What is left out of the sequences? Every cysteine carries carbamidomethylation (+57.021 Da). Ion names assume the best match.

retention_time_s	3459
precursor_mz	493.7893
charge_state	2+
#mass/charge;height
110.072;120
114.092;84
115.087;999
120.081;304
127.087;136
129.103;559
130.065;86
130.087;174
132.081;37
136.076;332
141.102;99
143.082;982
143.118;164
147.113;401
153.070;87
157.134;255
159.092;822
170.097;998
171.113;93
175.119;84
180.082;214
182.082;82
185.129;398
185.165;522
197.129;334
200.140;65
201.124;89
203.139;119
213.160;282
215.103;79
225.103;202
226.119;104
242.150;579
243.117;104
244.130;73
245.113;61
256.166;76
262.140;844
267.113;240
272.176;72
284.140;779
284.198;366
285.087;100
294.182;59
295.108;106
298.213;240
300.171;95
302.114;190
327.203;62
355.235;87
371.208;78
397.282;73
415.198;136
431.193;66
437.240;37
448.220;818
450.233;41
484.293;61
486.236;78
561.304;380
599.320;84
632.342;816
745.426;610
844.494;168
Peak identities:
115.09 a2
129.10 y1-H2O
130.09 y1-NH3
143.08 b2
143.12 int. AV-CO
147.11 y1
157.13 int. LA-CO
159.09 imm W
171.11 int. AV
185.13 int. LA
185.17 int. VL-CO
213.16 int. VL
242.15 b3
244.13 y2-H2O
245.11 y2-NH3
262.14 y2
272.18 int. LW-CO
284.20 int. AVL
298.21 int. LAL
300.17 int. LW
302.11 int. WD
355.24 b4
371.21 int. ALW
397.28 int. VLAL
415.20 int. LWD
431.19 y3-NH3
448.22 y3
484.29 int. LALW
486.24 int. ALWD
561.30 y4
632.34 y5
745.43 y6
844.49 y7
Suggested sequence: AAVLALWDK (confidence 99%)
Molecular formula: C47H75N11O12; Precursor mass error: +4.4 ppm; Explained intensity: 68%; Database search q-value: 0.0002; Organism: Equus caballus; Precursor neutral mass: 985.564 Da

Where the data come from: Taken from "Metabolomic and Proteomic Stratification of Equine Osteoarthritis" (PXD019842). The sample material stems from Equus caballus. The sample: material: synovial fluid; extract: ProteoMiner depleted. The proteins underwent trypsin digestion. The instrument was Q Exactive.